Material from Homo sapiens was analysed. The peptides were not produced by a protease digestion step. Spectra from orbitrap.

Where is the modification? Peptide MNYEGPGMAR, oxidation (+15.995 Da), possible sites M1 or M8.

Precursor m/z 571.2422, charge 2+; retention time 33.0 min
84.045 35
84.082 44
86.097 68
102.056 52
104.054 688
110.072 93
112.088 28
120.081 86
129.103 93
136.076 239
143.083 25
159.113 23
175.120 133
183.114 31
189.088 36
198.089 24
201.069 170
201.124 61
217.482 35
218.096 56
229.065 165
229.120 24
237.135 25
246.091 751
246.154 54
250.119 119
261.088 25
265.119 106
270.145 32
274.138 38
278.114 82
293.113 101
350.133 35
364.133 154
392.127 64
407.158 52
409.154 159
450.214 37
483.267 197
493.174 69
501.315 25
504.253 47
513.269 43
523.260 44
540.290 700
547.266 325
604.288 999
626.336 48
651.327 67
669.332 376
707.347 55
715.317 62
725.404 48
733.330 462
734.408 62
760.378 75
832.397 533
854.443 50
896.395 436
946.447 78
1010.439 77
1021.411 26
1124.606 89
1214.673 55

Checked against b2+ at 246.091, y6+ at 604.288 and y7+ at 733.330: M8 fits, no fit for M1. Modified at M8: MNYEGPGM[Oxidation]AR.

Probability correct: 0.99
Peak labels: 604.288 is y6+; 246.091 is b2+; 540.290 is y6-CH4SO+; 104.054 is M immonium; 832.397 is y8-CH4SO+; 733.330 is y7+; 896.395 is y8+; 669.332 is y7-CH4SO+; 547.266 is y5+; 136.076 is Y immonium; 483.267 is y5-CH4SO+; 229.065 is b2-NH3+; 409.154 is b3+; 175.120 is y1+; 250.119 is internal NY-CO; 265.119 is internal YE-CO; 293.113 is internal YE; 278.114 is internal NY; 1010.439 is y9+; 392.127 is b3-NH3+; 715.317 is y7-H2O+; 218.096 is a2+; 246.154 is y2+; 407.158 is internal NYE; 102.056 is E immonium; 274.138 is y5++; 450.214 is y4+; 350.133 is internal YEG; 84.045 is E-H2O immonium; 112.088 is R-NH3 immonium